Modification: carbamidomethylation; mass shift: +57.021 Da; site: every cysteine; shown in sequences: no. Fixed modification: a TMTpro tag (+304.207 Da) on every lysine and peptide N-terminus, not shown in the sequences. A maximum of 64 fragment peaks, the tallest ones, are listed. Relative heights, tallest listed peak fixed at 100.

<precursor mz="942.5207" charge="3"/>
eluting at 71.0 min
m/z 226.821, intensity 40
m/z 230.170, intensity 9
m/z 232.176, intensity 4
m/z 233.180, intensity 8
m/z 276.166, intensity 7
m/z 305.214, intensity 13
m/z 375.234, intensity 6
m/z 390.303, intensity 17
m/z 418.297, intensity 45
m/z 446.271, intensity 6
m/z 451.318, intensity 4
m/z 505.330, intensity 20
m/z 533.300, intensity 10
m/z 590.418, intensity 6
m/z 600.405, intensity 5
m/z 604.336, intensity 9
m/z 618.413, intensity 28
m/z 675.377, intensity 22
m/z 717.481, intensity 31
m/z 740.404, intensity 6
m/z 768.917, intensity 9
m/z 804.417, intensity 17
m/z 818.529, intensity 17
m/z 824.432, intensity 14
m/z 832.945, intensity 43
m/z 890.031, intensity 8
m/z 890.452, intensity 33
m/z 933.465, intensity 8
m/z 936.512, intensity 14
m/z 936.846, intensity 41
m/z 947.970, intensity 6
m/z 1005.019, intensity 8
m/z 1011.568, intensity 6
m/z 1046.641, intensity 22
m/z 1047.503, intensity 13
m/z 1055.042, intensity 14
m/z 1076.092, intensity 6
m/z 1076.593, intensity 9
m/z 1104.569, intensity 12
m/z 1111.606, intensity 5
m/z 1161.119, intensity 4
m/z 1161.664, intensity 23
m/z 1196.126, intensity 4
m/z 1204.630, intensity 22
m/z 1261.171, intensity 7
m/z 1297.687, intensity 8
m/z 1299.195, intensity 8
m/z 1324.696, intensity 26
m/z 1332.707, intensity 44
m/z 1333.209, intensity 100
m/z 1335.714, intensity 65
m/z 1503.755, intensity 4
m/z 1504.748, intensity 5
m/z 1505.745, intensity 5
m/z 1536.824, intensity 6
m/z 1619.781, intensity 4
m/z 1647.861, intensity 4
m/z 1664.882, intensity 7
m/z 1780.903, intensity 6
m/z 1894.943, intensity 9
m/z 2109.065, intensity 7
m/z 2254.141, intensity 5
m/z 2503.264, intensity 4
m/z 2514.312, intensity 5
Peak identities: y2 +TR at 276.166 | y3 +V at 375.234 | y4 +A at 446.271 | y5 +S at 533.300 | y6 +A at 604.336 | y7 +A at 675.377 | y8 +E at 804.417 | y9 +E at 933.465 | y10 +N at 1047.503 | y11++ +K at 740.404 | y12 +G at 1536.824 | y12++ at 768.917 | y13 +Q at 1664.882 | y13++ at 832.945 | y14++ +D at 890.452 | y15 +D at 1894.943 | y15++ at 947.970 | y17 +TL at 2109.065 | y17++ at 1055.042 | y18++ +V at 1104.569 | y19++ +L at 1161.119 | y20++ +S at 1204.630 | b1 +I at 418.297 | b2 +S at 505.330 | b3 +L at 618.413 | b4 +V at 717.481 | b5 +T at 818.529 | b7 +LD at 1046.641 | b8 +D at 1161.664 | b11++ +QGK at 890.031 | b13++ +NE at 1011.568 | b14++ +E at 1076.092 | b15++ +A at 1111.606 | y13-NH3 at 1647.861 | y13-NH3++ at 824.432 | y20-NH3++ at 1196.126 | b3-H2O at 600.405 | a1 at 390.303 | a3 at 590.418 | prec-H2O+++ at 936.512 | prec-NH3+++ at 936.846 | intact tag at 305.214 | b14++ isotope at 1076.593
Peptide candidates:
  ISLVTLDDQGKNEEAASAVTR [99%]
PTMs: only the fixed ones | Formula: C108[13C]14H207N29[15N]4O42 | Stretches of unproven order: T20-R21

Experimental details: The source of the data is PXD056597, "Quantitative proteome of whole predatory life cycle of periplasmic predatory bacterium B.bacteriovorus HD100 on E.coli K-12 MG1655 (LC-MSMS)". organism=Bdellovibrio bacteriovorus HD100. Digested with trypsin. Note that the instrument was Orbitrap Fusion Lumos.